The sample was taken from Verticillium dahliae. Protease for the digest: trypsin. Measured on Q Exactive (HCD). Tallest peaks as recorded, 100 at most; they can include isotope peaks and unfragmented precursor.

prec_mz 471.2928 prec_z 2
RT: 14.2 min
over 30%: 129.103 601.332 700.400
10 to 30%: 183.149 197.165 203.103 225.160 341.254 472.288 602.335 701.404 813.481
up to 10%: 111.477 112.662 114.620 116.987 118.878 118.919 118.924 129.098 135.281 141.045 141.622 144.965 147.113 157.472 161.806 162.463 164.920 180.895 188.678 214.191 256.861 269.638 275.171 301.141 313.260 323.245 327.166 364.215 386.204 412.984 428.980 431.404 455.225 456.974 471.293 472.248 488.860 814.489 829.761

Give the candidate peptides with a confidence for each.
KIVPTQGAK
Reliability: high
Not ruled out: none

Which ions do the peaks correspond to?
{"129.103": "y1-H2O", "147.113": "y1", "214.191": "a2", "225.160": "b2-NH3", "275.171": "y3", "313.260": "a3", "323.245": "b3-H2O", "327.166": "internal PTQ", "341.254": "b3", "386.204": "y4-NH3", "455.225": "internal PTQGA", "471.293": "precursor^2+", "601.332": "y6", "602.335": "y6 13C", "700.400": "y7", "701.404": "y7 13C", "813.481": "y8", "814.489": "y8 13C"}

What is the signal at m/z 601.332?
m/z 601.332 corresponds to y6, i.e. the last 6 residues (PTQGAK), charge 1+.

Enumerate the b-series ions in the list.
b3.

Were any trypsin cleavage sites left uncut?
1 missed, following K1.